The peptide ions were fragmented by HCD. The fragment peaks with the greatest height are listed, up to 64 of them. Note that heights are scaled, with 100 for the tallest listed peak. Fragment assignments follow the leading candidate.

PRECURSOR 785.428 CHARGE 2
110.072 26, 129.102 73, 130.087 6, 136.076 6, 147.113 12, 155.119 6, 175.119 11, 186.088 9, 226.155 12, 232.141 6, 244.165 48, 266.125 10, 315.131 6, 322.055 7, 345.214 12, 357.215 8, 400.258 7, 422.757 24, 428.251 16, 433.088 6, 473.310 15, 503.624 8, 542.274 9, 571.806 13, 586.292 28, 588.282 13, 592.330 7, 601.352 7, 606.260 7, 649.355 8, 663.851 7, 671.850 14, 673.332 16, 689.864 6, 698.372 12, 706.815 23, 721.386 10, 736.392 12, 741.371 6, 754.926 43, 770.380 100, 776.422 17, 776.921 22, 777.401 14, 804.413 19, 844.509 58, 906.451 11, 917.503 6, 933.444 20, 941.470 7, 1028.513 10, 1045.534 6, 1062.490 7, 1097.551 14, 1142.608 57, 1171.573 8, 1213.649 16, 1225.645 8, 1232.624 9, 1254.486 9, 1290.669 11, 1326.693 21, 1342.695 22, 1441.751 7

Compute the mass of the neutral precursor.
The m/z less the proton mass (1.00728), all multiplied by 2, is 1568.841 Da.

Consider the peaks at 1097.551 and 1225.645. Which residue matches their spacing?
It works out to 128.094, which fits lysine (K) (residue mass 128.095).

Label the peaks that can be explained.
147.113: y(1) +K
244.165: y(2) +P
345.214: y(3) +T
473.310: y(4) +K
1142.608: y(10)
571.806: y(10) 2+
1213.649: y(11) +A
1342.695: y(12) +E
671.850: y(12) 2+
1441.751: y(13) +V
721.386: y(13) 2+
357.215: b(3) +KVE
428.251: b(4) +A
1097.551: b(10)
1225.645: b(11) +K
1326.693: b(12) +T
663.851: b(12) 2+
129.102: y(1)-H2O
130.087: y(1)-NH3
226.155: y(2)-H2O
400.258: a(4)
776.422: precursor-H2O 2+
776.921: precursor-NH3 2+

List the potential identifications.
KVEAPETNIDKTPK, almost certain

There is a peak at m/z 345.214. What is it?
You are looking at y(3) at m/z 345.214, which corresponds to the last 3 residues (TPK), charge 1+.

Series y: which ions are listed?
y1, y2, y3, y4, y10, y11, y12 and y13.

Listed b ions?
b3, b4, b10, b11 and b12.

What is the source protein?
Zinc finger CCCH domain-containing protein 11A (ZC3H11A, O75152), residues 310 to 323.